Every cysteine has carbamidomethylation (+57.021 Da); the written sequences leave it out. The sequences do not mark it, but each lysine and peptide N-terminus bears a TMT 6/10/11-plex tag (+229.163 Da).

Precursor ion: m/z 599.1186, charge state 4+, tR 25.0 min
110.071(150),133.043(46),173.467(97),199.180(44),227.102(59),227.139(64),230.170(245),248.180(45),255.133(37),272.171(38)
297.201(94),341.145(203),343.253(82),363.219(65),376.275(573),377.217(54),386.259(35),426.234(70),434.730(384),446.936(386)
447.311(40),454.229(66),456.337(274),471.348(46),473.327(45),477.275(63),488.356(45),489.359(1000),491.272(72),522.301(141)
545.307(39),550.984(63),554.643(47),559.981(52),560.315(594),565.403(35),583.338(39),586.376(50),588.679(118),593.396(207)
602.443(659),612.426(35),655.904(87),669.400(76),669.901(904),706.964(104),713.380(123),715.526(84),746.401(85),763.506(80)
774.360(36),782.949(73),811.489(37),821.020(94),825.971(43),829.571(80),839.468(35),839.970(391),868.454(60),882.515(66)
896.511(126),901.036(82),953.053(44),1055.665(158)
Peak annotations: 110.07 imm(H), 133.04 imm(C(cam)), 227.10 internal PE, 230.17 tag ion, 297.20 b3++, 341.15 internal PEN, 343.25 b1, 376.28 y1, 377.22 b4++, 434.73 b5++, 446.94 b7+++, 454.23 internal PENI, 456.34 b2, 471.35 y2-H2O, 489.36 y2, 491.27 b6++, 522.30 b9+++, 560.32 b10+++, 565.40 a3, 586.38 internal DLK, 593.40 b3, 602.44 y3, 669.90 b7++, 706.96 y8++, 715.53 y4, 746.40 internal CDLK, 763.51 y9++, 782.95 b9++, 821.02 y10++, 829.57 y5, 839.97 b10++, 868.45 b5, 896.51 b11++, 901.04 y11++, 953.05 b12++, 1055.67 y7
Leading candidate: LIHCDLKPENILLK
Assignment confidence: firm
Mods: only the fixed ones; Chemical formula: C101[13C]12H192N23[15N]3O27S; Precursor mass error: -1.3 ppm; Matched intensity: 83%; Source protein: Serine-threonine protein kinase-like protein (CTHT_0071600, G0SFP5); Taxon: Chaetomium thermophilum; Measured neutral mass: 2392.445 Da

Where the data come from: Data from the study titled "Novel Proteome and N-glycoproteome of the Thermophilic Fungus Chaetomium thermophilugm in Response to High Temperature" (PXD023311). Sample species: Thermochaetoides thermophila. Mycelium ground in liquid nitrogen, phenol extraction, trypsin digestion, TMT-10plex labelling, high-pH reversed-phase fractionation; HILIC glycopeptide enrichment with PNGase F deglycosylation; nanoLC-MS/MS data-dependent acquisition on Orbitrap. Sample conditions: strain: CGMCC 3.17990; material: mycelium; medium: CCM medium; time: 3 days growth; temperature: 30, 50 and 55 °C mixed in one TMT set; fraction: 18. The proteins underwent trypsin digestion. Data were collected with HCD fragmentation on Q Exactive Plus.